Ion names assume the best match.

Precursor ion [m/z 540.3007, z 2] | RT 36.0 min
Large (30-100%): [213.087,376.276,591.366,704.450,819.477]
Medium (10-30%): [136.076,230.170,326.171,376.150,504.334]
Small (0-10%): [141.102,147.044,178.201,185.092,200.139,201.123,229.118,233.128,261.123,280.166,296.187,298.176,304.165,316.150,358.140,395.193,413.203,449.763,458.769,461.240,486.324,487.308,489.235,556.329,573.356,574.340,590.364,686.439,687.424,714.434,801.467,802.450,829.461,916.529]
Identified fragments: y1 at 376.276, y2 at 504.334, y3 at 591.366, y4 at 704.450, y5 at 819.477, y6 at 916.529, y6(2+) at 458.769, b2 at 261.123, b3 at 376.150, b4 at 489.235, y2-H2O at 486.324, y2-NH3 at 487.308, y3-H2O at 573.356, y3-NH3 at 574.340, y4-H2O at 686.439, y4-NH3 at 687.424, y5-H2O at 801.467, y5-NH3 at 802.450, y6-H2O(2+) at 449.763, b3-H2O at 358.140, a2 at 233.128, a4 at 461.240, int PD-CO at 185.092, int IS at 201.123, int PD at 213.087, int DI at 229.118, int DIS at 316.150, int PDI at 326.171, int PDIS at 413.203, Y immonium at 136.076, whole tag at 230.170
Sequence: YPDISQK(tmt) 99%
Chemical formula: C46[13C]4H79N10[15N]O15; Calculated monoisotopic mass: 1078.5862 Da; Share of listed intensity explained: 95%; Organism: Mus musculus; Stretches of unproven order: none

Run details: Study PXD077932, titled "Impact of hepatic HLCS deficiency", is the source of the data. In terms of species, the sample is from Mus musculus. Sample details: run type: fraction series; material: liver; genotype: Hlcs floxed; time: 24 h fasted; tmt mix: eGFP-injected control and iCre-injected Hlcs liver knockout; fraction: 23. The digest was prepared with trypsin. Note that the data were acquired on Orbitrap Fusion Lumos with HCD fragmentation.